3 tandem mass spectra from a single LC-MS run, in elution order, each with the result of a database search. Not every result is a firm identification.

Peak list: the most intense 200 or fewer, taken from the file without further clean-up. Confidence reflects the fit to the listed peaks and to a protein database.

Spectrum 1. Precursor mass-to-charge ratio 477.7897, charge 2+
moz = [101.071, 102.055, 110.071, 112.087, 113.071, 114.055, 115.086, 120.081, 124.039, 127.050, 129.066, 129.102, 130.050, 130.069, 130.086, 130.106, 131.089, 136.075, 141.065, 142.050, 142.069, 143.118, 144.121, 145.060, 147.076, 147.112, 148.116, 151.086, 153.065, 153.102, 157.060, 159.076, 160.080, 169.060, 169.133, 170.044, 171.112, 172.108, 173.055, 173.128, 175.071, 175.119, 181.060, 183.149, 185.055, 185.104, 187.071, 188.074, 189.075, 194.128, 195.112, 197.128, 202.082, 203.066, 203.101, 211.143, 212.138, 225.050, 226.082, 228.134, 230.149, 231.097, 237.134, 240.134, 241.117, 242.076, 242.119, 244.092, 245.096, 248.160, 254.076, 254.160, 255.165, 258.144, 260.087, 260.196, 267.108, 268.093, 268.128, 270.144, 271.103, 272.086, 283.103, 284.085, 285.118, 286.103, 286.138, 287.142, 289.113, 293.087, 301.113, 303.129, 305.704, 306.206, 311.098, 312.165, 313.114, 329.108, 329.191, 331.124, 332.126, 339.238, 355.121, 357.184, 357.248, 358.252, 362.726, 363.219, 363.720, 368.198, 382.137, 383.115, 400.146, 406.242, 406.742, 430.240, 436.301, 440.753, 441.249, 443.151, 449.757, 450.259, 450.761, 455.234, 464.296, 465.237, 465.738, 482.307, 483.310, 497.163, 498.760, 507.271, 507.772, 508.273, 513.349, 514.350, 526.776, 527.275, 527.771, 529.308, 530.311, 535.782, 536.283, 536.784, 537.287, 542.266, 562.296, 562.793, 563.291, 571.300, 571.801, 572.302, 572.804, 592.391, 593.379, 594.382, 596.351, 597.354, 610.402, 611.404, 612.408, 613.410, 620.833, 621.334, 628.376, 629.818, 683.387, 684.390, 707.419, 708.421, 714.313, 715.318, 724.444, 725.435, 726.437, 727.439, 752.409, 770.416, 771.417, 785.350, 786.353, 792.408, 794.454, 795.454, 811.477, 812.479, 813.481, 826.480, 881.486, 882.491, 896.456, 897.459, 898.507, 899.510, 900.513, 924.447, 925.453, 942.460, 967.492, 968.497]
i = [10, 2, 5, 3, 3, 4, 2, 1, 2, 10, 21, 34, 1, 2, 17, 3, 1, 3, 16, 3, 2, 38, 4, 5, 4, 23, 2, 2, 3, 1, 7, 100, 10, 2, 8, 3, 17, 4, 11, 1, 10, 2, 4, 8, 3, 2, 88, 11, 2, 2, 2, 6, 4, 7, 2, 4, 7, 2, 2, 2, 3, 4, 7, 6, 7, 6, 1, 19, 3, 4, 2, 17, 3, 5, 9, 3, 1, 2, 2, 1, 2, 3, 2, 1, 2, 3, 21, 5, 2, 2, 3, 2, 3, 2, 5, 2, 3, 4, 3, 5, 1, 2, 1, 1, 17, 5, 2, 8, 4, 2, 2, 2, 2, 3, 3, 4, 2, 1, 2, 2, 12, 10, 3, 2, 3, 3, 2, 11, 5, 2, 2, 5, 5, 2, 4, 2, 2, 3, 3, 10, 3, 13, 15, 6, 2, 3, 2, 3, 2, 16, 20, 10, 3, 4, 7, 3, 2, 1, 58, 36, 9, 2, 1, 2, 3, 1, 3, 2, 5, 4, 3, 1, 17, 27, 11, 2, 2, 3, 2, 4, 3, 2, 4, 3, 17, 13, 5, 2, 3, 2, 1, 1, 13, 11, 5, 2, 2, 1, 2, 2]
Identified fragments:
| m/z | ion |
|---|---|
| 175.119 | y1 +R |
| 329.191 | y3 +PG |
| 430.240 | y4 +T |
| 529.308 | y5 +V |
| 628.376 | y6 +V |
| 725.435 | y7 +P |
| 363.219 | y7(2+) |
| 826.480 | y8 +T |
| 230.149 | b2 +KT |
| 312.165 | y3-NH3 |
| 707.419 | y7-H2O |
| 212.138 | b2-H2O |
| 112.087 | imm. R-NH3 |
| 363.720 | y7(2+) isotope |
| 530.311 | y5 isotope |
| 708.421 | y7-H2O isotope |
| 726.437 | y7 isotope |
| 727.439 | y7 2nd isotope |
Call: KTPVVTPGR, probability 90%
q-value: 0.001 | Precursor neutral mass: 953.565 Da

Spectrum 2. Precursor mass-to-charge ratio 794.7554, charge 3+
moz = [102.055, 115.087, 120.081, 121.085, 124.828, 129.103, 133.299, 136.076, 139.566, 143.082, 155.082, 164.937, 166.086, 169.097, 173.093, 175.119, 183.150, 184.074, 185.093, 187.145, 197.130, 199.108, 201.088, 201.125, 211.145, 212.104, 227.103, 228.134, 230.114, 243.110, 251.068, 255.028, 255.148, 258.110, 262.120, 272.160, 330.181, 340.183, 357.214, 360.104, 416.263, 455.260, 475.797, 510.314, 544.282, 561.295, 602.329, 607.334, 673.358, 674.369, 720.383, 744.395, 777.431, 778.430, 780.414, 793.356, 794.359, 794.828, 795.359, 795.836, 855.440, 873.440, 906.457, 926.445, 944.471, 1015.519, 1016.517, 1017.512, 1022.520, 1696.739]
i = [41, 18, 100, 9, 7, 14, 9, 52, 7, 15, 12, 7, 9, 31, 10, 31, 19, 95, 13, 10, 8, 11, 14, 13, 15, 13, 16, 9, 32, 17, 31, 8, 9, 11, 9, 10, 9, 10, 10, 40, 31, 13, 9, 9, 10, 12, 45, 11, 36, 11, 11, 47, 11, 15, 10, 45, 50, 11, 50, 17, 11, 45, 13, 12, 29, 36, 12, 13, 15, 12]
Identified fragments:
| m/z | ion |
|---|---|
| 175.119 | y1 +R |
| 416.263 | y3 +IQ |
| 602.329 | y5 +AD |
| 673.358 | y6 +A |
| 744.395 | y7 +A |
| 873.440 | y8 +E |
| 944.471 | y9 +A |
| 1015.519 | y10 +A |
| 243.110 | b3 +AGN |
| 455.260 | b5 +LV |
| 855.440 | y8-H2O |
| 720.383 | y14-NH3(2+) |
| 258.110 | int(AAD) |
| 102.055 | imm. E |
| 1016.517 | y10 isotope |
| 1017.512 | y10 2nd isotope |
Call: AGNLVGNVEALTQVAAEAAADIQR as its M+1 isotope, probability 85%; alternatively AGNLVGN(+0.98)VEALTQVAAEAAADIQR, probability 5%
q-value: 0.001 | Precursor neutral mass: 2381.244 Da (M+1 peak)

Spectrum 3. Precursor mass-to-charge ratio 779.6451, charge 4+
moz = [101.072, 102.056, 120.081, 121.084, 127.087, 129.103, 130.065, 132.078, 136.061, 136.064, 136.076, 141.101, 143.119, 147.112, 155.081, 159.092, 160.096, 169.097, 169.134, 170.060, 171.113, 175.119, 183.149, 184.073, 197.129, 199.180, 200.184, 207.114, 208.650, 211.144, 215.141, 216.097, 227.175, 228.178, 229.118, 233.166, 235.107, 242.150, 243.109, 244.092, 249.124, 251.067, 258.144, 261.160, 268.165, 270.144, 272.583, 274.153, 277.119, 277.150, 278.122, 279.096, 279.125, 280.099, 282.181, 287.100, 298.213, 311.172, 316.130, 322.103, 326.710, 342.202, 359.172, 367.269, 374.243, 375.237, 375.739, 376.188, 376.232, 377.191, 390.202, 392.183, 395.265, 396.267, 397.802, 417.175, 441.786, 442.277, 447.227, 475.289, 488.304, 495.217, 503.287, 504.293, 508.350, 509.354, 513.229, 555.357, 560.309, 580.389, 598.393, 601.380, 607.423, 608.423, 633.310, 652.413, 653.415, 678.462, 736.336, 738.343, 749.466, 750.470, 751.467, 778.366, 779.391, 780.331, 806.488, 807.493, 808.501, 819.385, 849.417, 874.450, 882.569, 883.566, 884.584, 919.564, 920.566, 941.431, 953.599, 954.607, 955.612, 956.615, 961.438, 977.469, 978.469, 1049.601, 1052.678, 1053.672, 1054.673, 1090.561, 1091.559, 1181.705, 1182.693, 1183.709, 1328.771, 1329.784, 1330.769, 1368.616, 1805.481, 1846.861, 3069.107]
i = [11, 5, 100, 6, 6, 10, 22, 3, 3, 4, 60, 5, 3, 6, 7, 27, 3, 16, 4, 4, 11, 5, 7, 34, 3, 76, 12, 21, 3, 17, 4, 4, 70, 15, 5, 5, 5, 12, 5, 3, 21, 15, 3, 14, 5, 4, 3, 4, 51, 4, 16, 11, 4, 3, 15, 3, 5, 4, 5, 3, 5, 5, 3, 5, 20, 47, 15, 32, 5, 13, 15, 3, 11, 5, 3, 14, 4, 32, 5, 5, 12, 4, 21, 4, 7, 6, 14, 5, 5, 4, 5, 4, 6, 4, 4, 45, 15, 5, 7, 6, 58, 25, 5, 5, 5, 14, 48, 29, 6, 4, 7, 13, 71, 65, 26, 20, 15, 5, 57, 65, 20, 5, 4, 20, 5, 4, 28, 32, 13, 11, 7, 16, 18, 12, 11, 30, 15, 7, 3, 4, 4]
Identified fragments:
| m/z | ion |
|---|---|
| 175.119 | y1 +R |
| 442.277 | y4 +PVA |
| 555.357 | y5 +L |
| 652.413 | y6 +P |
| 326.710 | y6(2+) |
| 749.466 | y7 +P |
| 375.237 | y7(2+) |
| 806.488 | y8 +G |
| 919.564 | y9 +L |
| 874.450 | y16(2+) |
| 311.172 | b4 |
| 736.336 | b7 +FDY |
| 849.417 | b8 +L |
| 977.469 | b9 +Q |
| 1090.561 | b10 +I |
| 129.103 | a2 |
| 268.165 | int(LGP) |
| 270.144 | int(PAT) |
| 359.172 | int(GPGF) |
| 392.183 | int(DYL) |
| 417.175 | int(PGFD) |
| 101.072 | imm. Q |
| 102.056 | imm. E |
| 120.081 | imm. F |
| 136.076 | imm. Y |
| 159.092 | imm. W |
| 121.084 | imm. F isotope |
| 160.096 | imm. W isotope |
| 375.739 | y7(2+) isotope |
| 653.415 | y6 isotope |
| 750.470 | y7 isotope |
| 751.467 | y7 2nd isotope |
| 807.493 | y8 isotope |
| 808.501 | y8 2nd isotope |
| 920.566 | y9 isotope |
| 978.469 | b9 isotope |
| 1091.559 | b10 isotope |
Call: VGPGFDYLQIYDPATN(+0.98)EWELGPPLPVAR, probability 55%; alternatively VGPGFDYLQIYDPATNEWELGPPLPVAR as its M+1 isotope, probability 35%
Precursor neutral mass: 3114.551 Da

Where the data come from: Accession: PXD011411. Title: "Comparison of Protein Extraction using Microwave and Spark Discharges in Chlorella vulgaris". This sample is of Chlorella vulgaris origin. Sample conditions: material: whole cells; treatment: spark discharge; extract: pellet; time: directly processed. Enzymatic digestion was performed using trypsin. Tandem mass spectra were obtained on Q Exactive by means of HCD fragmentation.